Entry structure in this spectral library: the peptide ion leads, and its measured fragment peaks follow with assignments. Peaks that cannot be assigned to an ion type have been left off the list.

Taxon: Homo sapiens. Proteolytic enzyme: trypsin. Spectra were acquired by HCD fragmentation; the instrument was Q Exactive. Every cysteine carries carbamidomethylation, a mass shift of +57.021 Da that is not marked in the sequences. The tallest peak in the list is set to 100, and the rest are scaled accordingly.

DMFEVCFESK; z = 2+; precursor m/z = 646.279
102.056=17[Imm-E] 104.054=15[Imm-M] 120.082=100[Imm-F] 129.104=83[y1-18]
130.088=12[y1-17] 147.115=26[y1] 219.082=62[a2] 234.147=14[y2]
247.077=36[b2] 345.175=12[y3-18] 363.192=8[y3] 394.151=8[b3]
510.268=11[y4] 670.288=28[y5] 769.360=44[y6] 880.413=9[y7-18]
898.416=28[y7] 1045.486=28[y8]
Certainty: 0.99